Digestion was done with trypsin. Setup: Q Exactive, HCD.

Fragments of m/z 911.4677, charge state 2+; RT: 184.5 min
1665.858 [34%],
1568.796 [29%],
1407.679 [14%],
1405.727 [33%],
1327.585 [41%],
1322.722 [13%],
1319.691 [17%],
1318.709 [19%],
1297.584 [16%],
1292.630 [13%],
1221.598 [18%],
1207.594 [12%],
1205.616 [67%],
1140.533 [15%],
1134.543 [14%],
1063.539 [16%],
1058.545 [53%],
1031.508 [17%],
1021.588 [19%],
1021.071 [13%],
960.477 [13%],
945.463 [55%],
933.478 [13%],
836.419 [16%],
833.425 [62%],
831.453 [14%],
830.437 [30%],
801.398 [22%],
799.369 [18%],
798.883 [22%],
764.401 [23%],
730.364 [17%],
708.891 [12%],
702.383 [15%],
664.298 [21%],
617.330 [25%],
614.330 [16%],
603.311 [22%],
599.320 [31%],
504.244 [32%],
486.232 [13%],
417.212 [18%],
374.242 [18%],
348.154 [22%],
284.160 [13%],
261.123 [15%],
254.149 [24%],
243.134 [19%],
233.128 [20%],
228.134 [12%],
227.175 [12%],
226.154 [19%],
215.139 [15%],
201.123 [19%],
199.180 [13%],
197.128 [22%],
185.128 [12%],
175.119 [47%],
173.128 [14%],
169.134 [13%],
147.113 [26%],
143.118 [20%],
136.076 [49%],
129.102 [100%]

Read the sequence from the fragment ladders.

The precursor sits at m/z 911.4677 with charge 2+, so the neutral mass is 1820.921 Da.

y-ion series, C-terminus onward, starting at 19.018 (water plus a proton):
y1 147.113: +128.095 = K
y(n) 374.242: +227.129 = a gap that could be A + R, or L/I + N, or Q + V
y(n) 603.311: +229.069 = a gap that could be D + N
y(n) 702.383: +99.072 = V
y(n) 830.437: +128.054 = Q
y(n) 945.463: +115.026 = D
y(n) 1058.545: +113.082 = L/I
y(n) 1205.616: +147.071 = F
y(n) 1318.709: +113.093 = L/I
y(n) 1405.727: +87.018 = S
y(n) 1568.796: +163.069 = Y
y(n) 1665.858: +97.062 = P
Mass difference, last y ion to MH+: 156.07 = V with the terminal +57.02

b ions, from the N-terminus, starting at a proton (1.007):
b2 254.149: +253.142 = a gap that could be P + R
b3 417.212: +163.063 = Y
b4 504.244: +87.032 = S
b5 617.330: +113.086 = L/I
b6 764.401: +147.071 = F

Partial sequence: (cam)-VPYSLFLDQV<229.069><227.129>K. L is written for L/I.

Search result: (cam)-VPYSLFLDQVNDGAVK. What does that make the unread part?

Gap 229.069 -> ND (229.070)
Gap 227.129 -> GAV (227.127)
The peptide's calculated mass is 1820.931 Da.

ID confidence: 0.85
Assigned peaks:
mz,ion
147.113,y1
374.242,y4
603.311,y6
702.383,y7
830.437,y8
945.463,y9
1058.545,y10
1205.616,y11
1318.709,y12
1405.727,y13
1568.796,y14
1665.858,y15
833.425,y15(2+)
254.149,b2
417.212,b3
504.244,b4
617.330,b5
764.401,b6
486.232,b4-H2O
599.320,b5-H2O
129.102,a1
226.154,a2
173.128,internal SL-CO
201.123,internal SL
228.134,internal QV
233.128,internal PY-CO
261.123,internal PY
348.154,internal PYS
136.076,Y immonium